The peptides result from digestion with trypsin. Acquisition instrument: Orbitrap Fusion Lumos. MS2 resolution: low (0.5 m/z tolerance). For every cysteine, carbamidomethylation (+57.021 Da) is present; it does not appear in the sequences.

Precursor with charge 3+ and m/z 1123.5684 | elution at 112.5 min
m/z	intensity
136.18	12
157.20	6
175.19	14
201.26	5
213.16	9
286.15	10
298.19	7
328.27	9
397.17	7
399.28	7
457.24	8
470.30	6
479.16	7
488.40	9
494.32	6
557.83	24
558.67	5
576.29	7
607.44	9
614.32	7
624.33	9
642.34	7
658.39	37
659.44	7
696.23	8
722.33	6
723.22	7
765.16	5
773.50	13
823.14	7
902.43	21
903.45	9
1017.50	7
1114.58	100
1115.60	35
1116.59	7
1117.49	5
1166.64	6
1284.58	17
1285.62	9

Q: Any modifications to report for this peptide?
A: Negative.

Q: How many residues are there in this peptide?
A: The peptide is 30 residues long.

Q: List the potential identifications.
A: EADYYLNEHLPDIAIVDLGLPDEDGLSLIR, probability 0.99

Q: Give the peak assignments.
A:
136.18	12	immonium Y
157.20	6	y1-H2O
175.19	14	y1
201.26	5	?
213.16	9	?
286.15	10	?
298.19	7	b3-H2O
328.27	9	?
397.17	7	?
399.28	7	?
457.24	8	?
470.30	6	y4-H2O
479.16	7	b4
488.40	9	y4
494.32	6	?
557.83	24	y10^2+
558.67	5	?
576.29	7	?
607.44	9	?
614.32	7	?
624.33	9	b5-H2O
642.34	7	b5
658.39	37	y6
659.44	7	y6 M+1
696.23	8	?
722.33	6	?
723.22	7	?
765.16	5	?
773.50	13	y7
823.14	7	b14^2+
902.43	21	y8
903.45	9	y8 M+1
1017.50	7	y9
1114.58	100	y10
1115.60	35	y10 M+1
1116.59	7	?
1117.49	5	?
1166.64	6	?
1284.58	17	y12
1285.62	9	y12 M+1

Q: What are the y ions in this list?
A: y1, y4, y6, y7, y8, y9, y10 and y12.

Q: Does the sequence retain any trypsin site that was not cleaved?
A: Zero missed sites.

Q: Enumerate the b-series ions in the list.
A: b4, b5 and b14.

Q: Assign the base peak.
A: The m/z 1114.58 peak is y10, meaning the last 10 residues (PDEDGLSLIR), charge 1+.